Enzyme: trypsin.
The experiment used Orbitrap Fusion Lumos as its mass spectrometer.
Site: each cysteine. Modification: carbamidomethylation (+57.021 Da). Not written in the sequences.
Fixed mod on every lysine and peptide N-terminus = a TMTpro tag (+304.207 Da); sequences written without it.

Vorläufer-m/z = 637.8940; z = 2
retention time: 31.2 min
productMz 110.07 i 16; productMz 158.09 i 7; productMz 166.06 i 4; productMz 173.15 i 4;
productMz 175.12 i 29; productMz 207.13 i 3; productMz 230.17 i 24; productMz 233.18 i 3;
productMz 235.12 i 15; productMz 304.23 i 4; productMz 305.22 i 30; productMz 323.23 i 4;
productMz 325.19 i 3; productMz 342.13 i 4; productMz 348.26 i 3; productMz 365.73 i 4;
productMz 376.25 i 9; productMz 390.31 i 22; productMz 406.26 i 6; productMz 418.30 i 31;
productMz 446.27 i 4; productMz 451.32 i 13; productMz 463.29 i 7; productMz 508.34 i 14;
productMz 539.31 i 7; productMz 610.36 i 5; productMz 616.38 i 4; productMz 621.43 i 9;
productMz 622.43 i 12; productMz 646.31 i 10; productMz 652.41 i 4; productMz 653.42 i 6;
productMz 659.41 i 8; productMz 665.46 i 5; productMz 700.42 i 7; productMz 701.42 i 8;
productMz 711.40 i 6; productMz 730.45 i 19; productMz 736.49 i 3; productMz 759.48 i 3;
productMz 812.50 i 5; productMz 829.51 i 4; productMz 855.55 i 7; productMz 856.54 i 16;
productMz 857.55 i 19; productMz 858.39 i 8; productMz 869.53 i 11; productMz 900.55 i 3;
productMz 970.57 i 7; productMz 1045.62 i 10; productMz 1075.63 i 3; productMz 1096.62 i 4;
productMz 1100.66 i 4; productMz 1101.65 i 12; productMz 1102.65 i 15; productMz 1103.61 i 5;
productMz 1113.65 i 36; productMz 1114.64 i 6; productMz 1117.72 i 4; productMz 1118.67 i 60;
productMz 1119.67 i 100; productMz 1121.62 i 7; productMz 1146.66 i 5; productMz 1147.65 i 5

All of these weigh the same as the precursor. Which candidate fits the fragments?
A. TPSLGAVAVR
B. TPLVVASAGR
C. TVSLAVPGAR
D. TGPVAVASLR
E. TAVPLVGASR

It's D: TGPVAVASLR. For the b and y ions, the match counts are 4 for A, 4 for B, 4 for C, 12 for D and 4 for E.

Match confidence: 99%
Assigned peaks: y1-NH3 = 158.09; y1 = 175.12; cleaved tag = 305.22; b1 = 406.26; y4 = 446.27; b2 = 463.29; y6 = 616.38; b4 = 659.41; b5 = 730.45; y8 = 812.50; b6 = 829.51; y9 = 869.53; b7 = 900.55; b9 = 1100.66